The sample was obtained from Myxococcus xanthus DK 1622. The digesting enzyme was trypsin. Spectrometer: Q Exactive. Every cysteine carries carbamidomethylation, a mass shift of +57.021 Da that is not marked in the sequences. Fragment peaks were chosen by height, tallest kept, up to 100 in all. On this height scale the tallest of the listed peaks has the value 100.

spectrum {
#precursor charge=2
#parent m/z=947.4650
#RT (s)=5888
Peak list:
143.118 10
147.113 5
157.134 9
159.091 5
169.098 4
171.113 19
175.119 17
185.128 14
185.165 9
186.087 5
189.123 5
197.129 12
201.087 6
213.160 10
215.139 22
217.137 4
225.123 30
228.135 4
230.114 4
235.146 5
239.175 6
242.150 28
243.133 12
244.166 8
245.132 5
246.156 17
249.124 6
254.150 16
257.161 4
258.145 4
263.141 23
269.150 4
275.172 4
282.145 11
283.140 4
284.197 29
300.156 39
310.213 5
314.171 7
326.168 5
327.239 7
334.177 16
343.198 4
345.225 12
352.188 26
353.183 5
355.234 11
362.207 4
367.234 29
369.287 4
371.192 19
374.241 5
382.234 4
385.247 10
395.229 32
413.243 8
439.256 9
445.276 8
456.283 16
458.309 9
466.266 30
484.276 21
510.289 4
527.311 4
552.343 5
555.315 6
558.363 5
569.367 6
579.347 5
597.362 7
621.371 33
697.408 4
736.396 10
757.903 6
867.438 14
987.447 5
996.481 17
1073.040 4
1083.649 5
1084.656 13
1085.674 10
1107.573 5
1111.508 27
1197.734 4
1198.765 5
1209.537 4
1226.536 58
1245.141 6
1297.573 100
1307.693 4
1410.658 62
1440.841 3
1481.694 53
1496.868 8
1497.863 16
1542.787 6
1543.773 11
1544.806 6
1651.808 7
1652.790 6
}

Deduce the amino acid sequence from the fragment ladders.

Precursor: m/z 947.4650; charge: 2+; neutral mass: 1892.915 Da.

Here is the y series, read from the C-terminus and starting from water plus a proton (19.018):
y1 175.119: +156.101 = R
y2 246.156: +71.037 = A
y3 345.225: +99.069 = V
y4 458.309: +113.084 = L/I
y5 621.371: +163.062 = Y
y6 736.396: +115.025 = D
y7 867.438: +131.042 = M
y8 996.481: +129.043 = E
y9 1111.508: +115.027 = D
y10 1226.536: +115.028 = D
y11 1297.573: +71.037 = A
y12 1410.658: +113.085 = L/I
y13 1481.694: +71.036 = A
y15 1651.808: +170.114 = possibly A + V, or G + L/I
Subtract the last y ion from the whole peptide (MH+): 242.11 = possibly E + L/I, or N + Q

The b ladder begins at 1.007 (a proton) and is read from the N-terminus:
b2 243.133: +242.126 = possibly E + L/I, or K + N
b3 300.156: +57.023 = G
b4 413.243: +113.087 = L/I
b5 484.276: +71.033 = A
b6 597.362: +113.086 = L/I

From these steps alone: (242.126 Da)GLALADDEMDYLVAR. L is written for L/I.

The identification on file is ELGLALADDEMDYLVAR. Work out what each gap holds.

Gap 242.126 -> EL (242.127)
The peptide's calculated mass is 1892.919 Da.

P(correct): 0.99
Fragment matches: y_11 1297.573, y_12 1410.658, y_10 1226.536, y_13 1481.694, b_3 300.156, y_5 621.371, b_4-H2O 395.229, b_5-H2O 466.266, b_2-H2O 225.123, int(GLA) 242.150, y_9 1111.508, a_2 215.139, b_5 484.276, int(ALAD) 371.192, y_2 246.156, y_8 996.481, y_1 175.119, a_5 456.283, int(LA) 185.128, y_7 867.438, y_3 345.225, b_2 243.133, b_3-H2O 282.145, int(LGLA) 355.234, a_4 385.247, int(LV) 213.160, y_6 736.396, int(LV-CO) 185.165, y_4 458.309, int(LA-CO) 157.134, b_4 413.243, y_15 1651.808, b_6 597.362, a_6 569.367, b_6-H2O 579.347
Looks chimeric with: IGLIGGGQIGGNLALLAVQK, 2+, precursor 946.57. Ions: y_1 147.113, b_2 171.113, y_2 275.172, b_3 284.197, y_3 374.241, y_4 445.276, y_5 558.363, y_11 1083.649